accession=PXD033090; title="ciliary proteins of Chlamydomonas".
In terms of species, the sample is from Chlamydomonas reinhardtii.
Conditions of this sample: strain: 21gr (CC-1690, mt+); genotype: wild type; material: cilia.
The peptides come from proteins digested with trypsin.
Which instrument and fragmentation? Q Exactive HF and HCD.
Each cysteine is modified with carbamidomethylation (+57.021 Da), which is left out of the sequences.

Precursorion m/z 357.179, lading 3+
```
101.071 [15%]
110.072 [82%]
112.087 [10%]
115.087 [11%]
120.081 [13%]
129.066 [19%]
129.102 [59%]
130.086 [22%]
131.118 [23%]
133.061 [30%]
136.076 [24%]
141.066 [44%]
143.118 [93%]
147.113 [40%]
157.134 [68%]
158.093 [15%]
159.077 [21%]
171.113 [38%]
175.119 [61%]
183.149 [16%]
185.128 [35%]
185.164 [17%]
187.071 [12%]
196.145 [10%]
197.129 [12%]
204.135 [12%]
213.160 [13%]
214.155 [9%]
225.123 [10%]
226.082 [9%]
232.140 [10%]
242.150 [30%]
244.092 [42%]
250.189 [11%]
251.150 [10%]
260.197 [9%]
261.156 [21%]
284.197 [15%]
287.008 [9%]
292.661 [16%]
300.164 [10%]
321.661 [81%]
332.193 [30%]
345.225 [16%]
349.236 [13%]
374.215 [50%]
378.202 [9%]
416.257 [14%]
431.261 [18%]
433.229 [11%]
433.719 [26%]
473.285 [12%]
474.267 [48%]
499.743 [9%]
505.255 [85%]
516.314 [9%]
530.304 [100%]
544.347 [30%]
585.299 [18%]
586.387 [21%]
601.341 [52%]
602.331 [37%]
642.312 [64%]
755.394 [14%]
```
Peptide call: ADQLHGCLR
Confidence in the match: high
Explained intensity: 28%
Neutral mass: 1068.515 Da
Peak identities:
```
101.071 [15%] [immonium Q]
110.072 [82%] [immonium H]
112.087 [10%] [immonium R-NH3]
115.087 [11%] [?]
120.081 [13%] [?]
129.066 [19%] [?]
129.102 [59%] [?]
130.086 [22%] [?]
131.118 [23%] [?]
133.061 [30%] [?]
136.076 [24%] [?]
141.066 [44%] [?]
143.118 [93%] [?]
147.113 [40%] [?]
157.134 [68%] [?]
158.093 [15%] [y(1)-NH3]
159.077 [21%] [a(2)]
171.113 [38%] [?]
175.119 [61%] [y(1)]
183.149 [16%] [?]
185.128 [35%] [?]
185.164 [17%] [?]
187.071 [12%] [b(2)]
196.145 [10%] [?]
197.129 [12%] [?]
204.135 [12%] [?]
213.160 [13%] [?]
214.155 [9%] [?]
225.123 [10%] [?]
226.082 [9%] [?]
232.140 [10%] [?]
242.150 [30%] [?]
244.092 [42%] [?]
250.189 [11%] [?]
251.150 [10%] [?]
260.197 [9%] [?]
261.156 [21%] [?]
284.197 [15%] [?]
287.008 [9%] [?]
292.661 [16%] [?]
300.164 [10%] [?]
321.661 [81%] [y(5)++]
332.193 [30%] [?]
345.225 [16%] [?]
349.236 [13%] [?]
374.215 [50%] [?]
378.202 [9%] [y(6)++]
416.257 [14%] [?]
431.261 [18%] [?]
433.229 [11%] [?]
433.719 [26%] [y(7)-NH3++]
473.285 [12%] [?]
474.267 [48%] [?]
499.743 [9%] [y(8)++]
505.255 [85%] [y(4)]
516.314 [9%] [?]
530.304 [100%] [?]
544.347 [30%] [?]
585.299 [18%] [?]
586.387 [21%] [?]
601.341 [52%] [?]
602.331 [37%] [?]
642.312 [64%] [y(5)]
755.394 [14%] [y(6)]
```